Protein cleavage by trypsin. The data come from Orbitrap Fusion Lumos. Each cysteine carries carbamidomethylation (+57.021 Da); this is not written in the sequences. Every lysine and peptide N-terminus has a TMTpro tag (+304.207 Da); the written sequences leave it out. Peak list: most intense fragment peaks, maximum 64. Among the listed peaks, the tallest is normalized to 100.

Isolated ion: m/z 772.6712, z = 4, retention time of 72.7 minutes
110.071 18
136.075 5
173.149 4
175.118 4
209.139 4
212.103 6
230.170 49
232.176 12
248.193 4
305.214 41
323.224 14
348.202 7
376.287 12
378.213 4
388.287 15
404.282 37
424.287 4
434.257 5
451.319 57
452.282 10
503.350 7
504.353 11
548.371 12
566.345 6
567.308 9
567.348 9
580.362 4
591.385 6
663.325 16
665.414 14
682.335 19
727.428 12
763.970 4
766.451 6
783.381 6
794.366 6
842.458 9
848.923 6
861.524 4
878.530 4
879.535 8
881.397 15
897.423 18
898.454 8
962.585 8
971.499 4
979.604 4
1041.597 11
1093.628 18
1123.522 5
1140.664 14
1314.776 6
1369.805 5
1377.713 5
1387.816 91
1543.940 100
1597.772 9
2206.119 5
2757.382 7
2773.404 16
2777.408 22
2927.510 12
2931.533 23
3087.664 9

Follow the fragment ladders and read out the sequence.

The uncharged mass of the precursor at m/z 772.6712 (4+) is 3086.656 Da.

Stepping through the y ions from the C-terminus, beginning from water plus a proton (19.018):
y1 451.319: +432.301 = K(+304.21)
y2 580.362: +129.043 = E
y3 727.428: +147.066 = F
y4 842.458: +115.030 = D
y5 971.499: +129.041 = E
Delta mass, final y ion to intact peptide (MH+): 2116.16 = a gap (residues unknown)

The b ladder begins at 1.007 (a proton) and is read from the N-terminus:
b1 452.282: +451.275 = F with the terminal +304.21
b2 567.308: +115.026 = D
b3 682.335: +115.027 = D
b4 783.381: +101.046 = T
b5 897.423: +114.042 = N
b7 1123.522: +226.099 = maybe E + P; order not shown

Between the cleavages of b 1123.522 and y 971.499, by the precursor mass: 993.65 = a gap (residues unknown)

So far the sequence reads FDDTN(226.099 Da)(993.65 Da)EDFEK, with masses in place of the unread parts.

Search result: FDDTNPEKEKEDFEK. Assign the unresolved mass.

226.099 = PE (calculated 226.095)
993.65 = K[TMTpro]EK[TMTpro] (calculated 993.647)
Whole peptide: calculated 3086.655 Da, measured 3086.656.

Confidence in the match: confident, 99%
Annotation:
305.214  whole tag
424.287  a1+
451.319  y1+
452.282  b1+
567.308  b2+
580.362  y2+
682.335  b3+
727.428  y3+
783.381  b4+
842.458  y4+
897.423  b5+
971.499  y5+
1123.522  b7+
3087.664  parent+